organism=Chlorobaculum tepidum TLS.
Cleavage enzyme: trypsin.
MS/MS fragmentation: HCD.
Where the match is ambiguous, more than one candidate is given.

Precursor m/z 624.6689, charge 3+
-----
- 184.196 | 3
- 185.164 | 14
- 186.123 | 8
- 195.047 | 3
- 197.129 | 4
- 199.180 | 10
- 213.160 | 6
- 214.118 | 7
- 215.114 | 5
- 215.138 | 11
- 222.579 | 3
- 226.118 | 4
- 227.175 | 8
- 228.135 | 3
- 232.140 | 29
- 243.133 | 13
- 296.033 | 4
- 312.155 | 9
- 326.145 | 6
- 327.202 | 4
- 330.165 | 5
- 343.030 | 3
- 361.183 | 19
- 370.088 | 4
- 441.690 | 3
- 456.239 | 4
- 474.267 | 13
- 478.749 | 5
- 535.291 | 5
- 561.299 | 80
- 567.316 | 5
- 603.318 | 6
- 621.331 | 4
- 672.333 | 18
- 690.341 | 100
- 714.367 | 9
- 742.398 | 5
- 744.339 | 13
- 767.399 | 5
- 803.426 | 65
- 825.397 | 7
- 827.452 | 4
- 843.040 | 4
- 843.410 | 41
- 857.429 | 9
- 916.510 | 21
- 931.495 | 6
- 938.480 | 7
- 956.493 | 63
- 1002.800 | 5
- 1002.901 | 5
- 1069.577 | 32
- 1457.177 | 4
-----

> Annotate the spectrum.
y2 +GR	232.140
y3 +E	361.183
y4 +I	474.267
y5 +S	561.299
y6 +E	690.341
y7 +I	803.426
y8 +L	916.510
b2 +VL	213.160
b6	714.367
b7 +E	843.410
b8 +I	956.493
b8++	478.749
b9 +L	1069.577
b9++	535.291
y2-NH3	215.114
y6-H2O	672.333
b5-H2O	567.316
b7-H2O	825.397
b8-H2O	938.480
a2	185.164
int IL-CO	199.180
int EI-CO	215.138
int IL	227.175
int EI	243.133
int IES-H2O	312.155
int IES	330.165

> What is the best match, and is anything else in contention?
VLDKEEEILIESIEGR, probability 99%

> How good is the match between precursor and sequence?
Theory gives m/z 624.6702; the error is then -2.1 ppm.

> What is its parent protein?
Cell division protein FtsA (ftsA, Q8KGD7), residues 274 to 289.

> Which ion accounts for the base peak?
mz=690.341; ion=y6; description=the last 6 residues (ESIEGR), charge 1+